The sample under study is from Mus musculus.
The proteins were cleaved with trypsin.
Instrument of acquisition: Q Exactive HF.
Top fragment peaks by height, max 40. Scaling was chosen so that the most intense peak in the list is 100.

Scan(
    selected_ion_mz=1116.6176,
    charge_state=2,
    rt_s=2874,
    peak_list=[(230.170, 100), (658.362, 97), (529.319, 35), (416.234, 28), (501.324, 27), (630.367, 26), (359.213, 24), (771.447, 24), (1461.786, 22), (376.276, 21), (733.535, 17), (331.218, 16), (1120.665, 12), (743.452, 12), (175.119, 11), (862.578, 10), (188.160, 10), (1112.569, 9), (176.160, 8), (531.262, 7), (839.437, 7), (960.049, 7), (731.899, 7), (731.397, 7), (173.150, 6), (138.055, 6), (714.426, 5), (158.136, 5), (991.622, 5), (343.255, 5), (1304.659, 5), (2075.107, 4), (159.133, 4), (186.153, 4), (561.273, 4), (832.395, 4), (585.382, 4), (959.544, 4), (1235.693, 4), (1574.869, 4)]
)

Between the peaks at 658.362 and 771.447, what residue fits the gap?
Measured gap 113.085 versus residue mass 113.084: a match to leucine or isoleucine (L/I).

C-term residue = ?
Lysine, K.

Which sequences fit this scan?
[TMT6plex]-EGLELPEDEEEK[TMT6plex]K[TMT6plex]
Match probability: 99%

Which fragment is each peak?
intact tag at 230.170, a1 at 331.218, b1 at 359.213, y1 at 376.276, b2 at 416.234, a3 at 501.324, b3 at 529.319, a4 at 630.367, b4 at 658.362, y8^2 at 731.397, y8^2 13C at 731.899, y2 at 733.535, a5 at 743.452, b5 at 771.447, y3 at 862.578, y4 at 991.622, b8 at 1112.569, y5 at 1120.665, y6 at 1235.693, y8 at 1461.786, y9 at 1574.869

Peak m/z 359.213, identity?
m/z 359.213 is identified as b1, representing the first residue (E), charge 1+.

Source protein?
Heat shock protein HSP 90-alpha (Hsp90aa1, P07901), residues 548 to 560 (other genes whose proteins hold it: 1).

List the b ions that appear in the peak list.
b1, b2, b3, b4, b5 and b8.